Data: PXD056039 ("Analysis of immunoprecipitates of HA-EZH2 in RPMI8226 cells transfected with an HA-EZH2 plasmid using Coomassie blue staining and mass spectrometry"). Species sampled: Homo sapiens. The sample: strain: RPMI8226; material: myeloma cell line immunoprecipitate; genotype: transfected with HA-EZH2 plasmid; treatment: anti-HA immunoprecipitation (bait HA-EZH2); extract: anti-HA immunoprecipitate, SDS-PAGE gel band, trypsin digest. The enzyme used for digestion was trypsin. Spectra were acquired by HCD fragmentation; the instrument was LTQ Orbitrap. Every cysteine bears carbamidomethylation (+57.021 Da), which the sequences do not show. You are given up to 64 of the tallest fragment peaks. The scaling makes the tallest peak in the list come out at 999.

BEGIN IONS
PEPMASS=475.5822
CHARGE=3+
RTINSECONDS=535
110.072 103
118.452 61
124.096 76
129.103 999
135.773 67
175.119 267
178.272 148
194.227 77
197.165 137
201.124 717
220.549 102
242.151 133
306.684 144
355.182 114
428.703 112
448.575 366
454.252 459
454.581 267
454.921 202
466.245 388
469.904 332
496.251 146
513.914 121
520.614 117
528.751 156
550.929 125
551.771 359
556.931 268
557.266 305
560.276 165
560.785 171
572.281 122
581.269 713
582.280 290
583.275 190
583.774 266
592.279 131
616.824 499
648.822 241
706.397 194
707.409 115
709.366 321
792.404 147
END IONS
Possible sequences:
  KLQAQM[Oxidation]KDYQR 0.99
Modifications: oxidation on M6
Elemental formula: C60H101N19O19S
Monoisotopic mass: 1423.7242 Da
Cleavages seen: 7 of 10
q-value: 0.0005
From protein: Myosin-10 (MYH10, P35580)
Protein positions: 1649-1659
Organism: Homo sapiens
Observed mass: 1423.725 Da
Peak labels: y4 = 581.27 | y10-CH4SO++ = 616.82 | p-CH4SO+++ = 454.25 | y3 = 466.25 | p-NH3+++ = 469.90 | y5 = 709.37 | y1 = 175.12 | y9-NH3++ = 583.77 | y10++ = 648.82 | y9-H2O++ = 583.28 | y6-CH4SO = 792.40 | y9++ = 592.28 | y5++ = 355.18 | y6++ = 428.70